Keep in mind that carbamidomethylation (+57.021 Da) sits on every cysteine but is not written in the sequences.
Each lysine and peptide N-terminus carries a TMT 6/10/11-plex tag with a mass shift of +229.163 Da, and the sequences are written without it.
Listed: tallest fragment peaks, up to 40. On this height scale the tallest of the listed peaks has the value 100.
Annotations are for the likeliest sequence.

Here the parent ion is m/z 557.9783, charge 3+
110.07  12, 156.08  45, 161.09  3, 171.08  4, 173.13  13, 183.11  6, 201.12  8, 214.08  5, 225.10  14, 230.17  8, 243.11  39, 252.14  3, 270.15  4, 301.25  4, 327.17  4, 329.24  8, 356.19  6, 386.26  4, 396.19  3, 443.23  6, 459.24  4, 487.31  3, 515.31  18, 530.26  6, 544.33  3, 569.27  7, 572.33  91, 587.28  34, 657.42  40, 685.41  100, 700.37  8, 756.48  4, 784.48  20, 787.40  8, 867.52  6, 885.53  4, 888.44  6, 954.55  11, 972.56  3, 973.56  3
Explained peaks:
imm. H: 110.07
y1: 156.08
int(VT-CO): 173.13
int(VT-H2O): 183.11
int(VT): 201.12
y2-H2O: 225.10
whole tag: 230.17
y2: 243.11
a1: 301.25
b1: 329.24
y3: 356.19
b2: 386.26
y4: 443.23
a3: 487.31
b3: 515.31
y5: 530.26
a4: 544.33
y6-H2O: 569.27
b4: 572.33
y6: 587.28
a5: 657.42
b5: 685.41
y7: 700.37
a6: 756.48
b6: 784.48
y8: 787.40
b7-H2O: 867.52
b7: 885.53
y9: 888.44
b8-H2O: 954.55
b8: 972.56
b8 isotope: 973.56
Proposed peptide: VGEGIVTSIGSSLSH
Assignment confidence: high, 99%
Could also be: -
Molecular formula: C69[13C]4H123N18[15N]O25
Precursor error: +5.3 ppm
Bonds covered: 14 of 14
Neutral mass: 1670.913 Da
Peptide ends: one end was not made by the enzyme

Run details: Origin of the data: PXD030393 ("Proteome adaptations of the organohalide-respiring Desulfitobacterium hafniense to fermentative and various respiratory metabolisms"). The sample comes from Desulfitobacterium hafniense DCB-2. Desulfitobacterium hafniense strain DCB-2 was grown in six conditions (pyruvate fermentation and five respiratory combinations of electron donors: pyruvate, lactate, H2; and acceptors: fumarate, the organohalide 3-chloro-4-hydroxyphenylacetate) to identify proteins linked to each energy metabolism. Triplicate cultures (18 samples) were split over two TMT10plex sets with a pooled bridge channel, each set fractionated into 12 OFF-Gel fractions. Protein cleavage by trypsin. Acquired on Orbitrap Fusion Lumos with HCD.